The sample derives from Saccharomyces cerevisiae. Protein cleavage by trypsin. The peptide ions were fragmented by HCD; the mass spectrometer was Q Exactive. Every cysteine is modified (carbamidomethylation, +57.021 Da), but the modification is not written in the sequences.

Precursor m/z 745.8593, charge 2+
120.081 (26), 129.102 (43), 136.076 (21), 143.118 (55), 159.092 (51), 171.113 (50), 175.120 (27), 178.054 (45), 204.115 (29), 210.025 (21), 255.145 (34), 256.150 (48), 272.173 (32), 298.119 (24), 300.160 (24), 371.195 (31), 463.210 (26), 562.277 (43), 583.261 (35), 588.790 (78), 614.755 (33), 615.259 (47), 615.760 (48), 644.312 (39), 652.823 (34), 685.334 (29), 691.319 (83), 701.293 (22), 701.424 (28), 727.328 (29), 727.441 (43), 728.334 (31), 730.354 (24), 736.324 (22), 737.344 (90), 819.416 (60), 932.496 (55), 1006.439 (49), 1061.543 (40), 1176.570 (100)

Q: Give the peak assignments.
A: 175.120 -> y1 +R, 463.210 -> y3 +CQ, 562.277 -> y4 +V, 691.319 -> y5 +E, 819.416 -> y6 +K, 932.496 -> y7 +L, 1061.543 -> y8 +E, 1176.570 -> y9 +D, 588.790 -> y9²⁺, 652.823 -> y10²⁺ +Q, 644.312 -> y10-NH3²⁺, 298.119 -> b2-NH3, 737.344 -> precursor-NH3²⁺, 159.092 -> W immonium

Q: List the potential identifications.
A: WQDELKEVCQR
Estimated probability: 99%
Other contenders: none in contention